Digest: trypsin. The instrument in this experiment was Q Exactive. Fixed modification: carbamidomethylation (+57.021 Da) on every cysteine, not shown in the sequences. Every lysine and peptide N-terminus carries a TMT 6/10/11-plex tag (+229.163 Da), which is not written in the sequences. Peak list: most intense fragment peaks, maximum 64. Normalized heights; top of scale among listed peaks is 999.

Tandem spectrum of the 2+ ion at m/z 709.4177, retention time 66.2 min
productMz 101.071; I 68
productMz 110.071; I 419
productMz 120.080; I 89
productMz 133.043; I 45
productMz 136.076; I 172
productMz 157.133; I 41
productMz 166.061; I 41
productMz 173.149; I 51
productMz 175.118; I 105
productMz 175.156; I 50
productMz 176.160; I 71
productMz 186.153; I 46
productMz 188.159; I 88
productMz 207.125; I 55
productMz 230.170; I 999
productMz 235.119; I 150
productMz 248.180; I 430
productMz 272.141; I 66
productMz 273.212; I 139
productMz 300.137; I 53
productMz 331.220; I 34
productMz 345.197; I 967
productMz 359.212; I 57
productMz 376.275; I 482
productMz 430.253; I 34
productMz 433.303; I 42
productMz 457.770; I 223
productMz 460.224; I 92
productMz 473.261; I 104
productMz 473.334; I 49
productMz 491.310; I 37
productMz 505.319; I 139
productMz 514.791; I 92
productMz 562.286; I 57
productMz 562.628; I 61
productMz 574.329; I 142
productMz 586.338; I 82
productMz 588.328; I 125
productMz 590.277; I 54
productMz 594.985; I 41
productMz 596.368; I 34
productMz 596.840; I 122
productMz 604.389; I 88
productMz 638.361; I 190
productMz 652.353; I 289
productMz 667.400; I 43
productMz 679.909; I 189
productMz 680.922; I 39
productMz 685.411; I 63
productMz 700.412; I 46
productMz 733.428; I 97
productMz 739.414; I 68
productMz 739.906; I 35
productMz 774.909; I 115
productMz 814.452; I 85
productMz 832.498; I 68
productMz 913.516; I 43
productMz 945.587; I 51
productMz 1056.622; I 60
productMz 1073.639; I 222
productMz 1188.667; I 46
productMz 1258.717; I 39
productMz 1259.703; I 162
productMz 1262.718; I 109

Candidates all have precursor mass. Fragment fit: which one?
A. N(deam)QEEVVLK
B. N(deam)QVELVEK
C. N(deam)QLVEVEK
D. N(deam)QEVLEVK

Candidate C, N(deam)QLVEVEK. Ion matches (b and y): 5 for A, 9 for B, 13 for C and 7 for D.

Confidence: 0.99
Labelled peaks:
230.17	tag ion
345.20	b(1)
376.28	y(1)
1073.64	y(7)
505.32	y(2)
473.26	b(2)
733.43	y(4)
604.39	y(3)
814.45	b(5)
586.34	b(3)
101.07	imm. Q
832.50	y(5)
685.41	b(4)
1056.62	y(7)-NH3
945.59	y(6)
700.41	prec-H2O^2+
913.52	b(6)
667.40	b(4)-H2O